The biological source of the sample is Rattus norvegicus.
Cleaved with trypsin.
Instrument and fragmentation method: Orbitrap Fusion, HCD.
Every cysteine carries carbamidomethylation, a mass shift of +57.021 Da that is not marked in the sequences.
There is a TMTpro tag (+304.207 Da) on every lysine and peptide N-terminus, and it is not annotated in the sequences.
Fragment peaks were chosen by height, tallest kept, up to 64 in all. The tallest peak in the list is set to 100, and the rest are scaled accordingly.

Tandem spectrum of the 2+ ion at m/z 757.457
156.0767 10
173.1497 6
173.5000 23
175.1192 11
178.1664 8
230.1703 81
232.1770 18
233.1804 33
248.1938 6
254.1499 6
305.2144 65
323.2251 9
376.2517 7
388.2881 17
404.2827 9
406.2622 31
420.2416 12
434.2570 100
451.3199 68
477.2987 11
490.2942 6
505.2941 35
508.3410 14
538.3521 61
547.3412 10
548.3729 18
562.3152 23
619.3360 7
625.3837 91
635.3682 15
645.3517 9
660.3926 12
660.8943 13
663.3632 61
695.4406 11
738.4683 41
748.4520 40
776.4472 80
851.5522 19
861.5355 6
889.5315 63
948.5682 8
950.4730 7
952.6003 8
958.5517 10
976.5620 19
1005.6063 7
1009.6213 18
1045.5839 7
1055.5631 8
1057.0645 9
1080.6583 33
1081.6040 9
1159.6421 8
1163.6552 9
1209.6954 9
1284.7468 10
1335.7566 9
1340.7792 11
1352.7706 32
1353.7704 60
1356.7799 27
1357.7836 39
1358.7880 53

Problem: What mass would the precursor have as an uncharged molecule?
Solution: Mass (neutral) 1512.899 Da, computed as (m/z − 1.00728) × 2.

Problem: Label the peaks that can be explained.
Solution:
451.3199  y1 +K
538.3521  y2 +S
625.3837  y3 +S
738.4683  y4 +L
851.5522  y5 +L
952.6003  y6 +T
1009.6213  y7 +G
1080.6583  y8 +A
434.2570  b1 +E
505.2941  b2 +A
562.3152  b3 +G
663.3632  b4 +T
776.4472  b5 +L
889.5315  b6 +L
976.5620  b7 +S
645.3517  b4-H2O
958.5517  b7-H2O
1045.5839  b8-H2O
406.2622  a1
477.2987  a2
635.3682  a4
861.5355  a6
948.5682  a7
748.4520  precursor-H2O^2+
305.2144  whole tag

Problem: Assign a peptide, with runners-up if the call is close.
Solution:
1. EAGTLLSSK - 0.99

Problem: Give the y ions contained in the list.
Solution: y1, y2, y3, y4, y5, y6, y7 and y8.

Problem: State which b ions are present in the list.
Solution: b1, b2, b3, b4, b5, b6 and b7.